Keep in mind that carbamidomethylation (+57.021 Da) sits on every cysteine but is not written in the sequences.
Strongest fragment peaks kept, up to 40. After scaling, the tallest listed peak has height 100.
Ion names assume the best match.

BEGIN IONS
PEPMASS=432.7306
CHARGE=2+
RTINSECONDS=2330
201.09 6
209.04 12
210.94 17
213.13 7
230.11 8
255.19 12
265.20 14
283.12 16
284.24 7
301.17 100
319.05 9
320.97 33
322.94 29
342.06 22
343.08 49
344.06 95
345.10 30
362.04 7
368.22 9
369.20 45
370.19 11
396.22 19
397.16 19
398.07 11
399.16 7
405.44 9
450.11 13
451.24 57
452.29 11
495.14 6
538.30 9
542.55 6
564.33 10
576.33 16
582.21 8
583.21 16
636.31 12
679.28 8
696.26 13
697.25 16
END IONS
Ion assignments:
mz,ion
265.20,y2+
451.24,y3+
564.33,y4+
679.28,y5+
369.20,y6++
301.17,b3+
283.12,b3-H2O+
396.22,b4-H2O+
582.21,b5-H2O+
583.21,b5-NH3+
696.26,b6-H2O+
697.25,b6-NH3+
452.29,y3+ isotope
Rank 1: QGDIWNK[Label:2H(4)]
Probability: 99%
Elemental formula: C38H53[2H]4N11O12
Theoretical neutral mass: 863.4439 Da
Measured neutral mass: 863.447 Da
Residues the ladder does not order: N6-K7

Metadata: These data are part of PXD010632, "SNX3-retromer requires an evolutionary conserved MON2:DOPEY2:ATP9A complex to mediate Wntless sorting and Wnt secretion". The sample derives from Homo sapiens. The study identifies interaction partners of the retromer-associated sorting nexin SNX3 in human cells to understand how SNX3-retromer sorts the Wnt chaperone Wntless. GFP, GFP-SNX3 and GFP-SNX12 expressing RPE-1 cells were SILAC-labelled, immunoisolated with GFP traps, pooled and analysed together in one multiplexed LC-MS/MS dataset. Conditions of this sample: strain: RPE-1; material: cell lysate; extract: GFP nanotrap immunoprecipitation; silac channels: GFP (light), GFP-SNX3 (medium), GFP-SNX12 (heavy). Digestion was done with trypsin. Run on LTQ Orbitrap Velos, fragmented with CID. Low-resolution MS/MS; allow 0.5 m/z on fragment masses.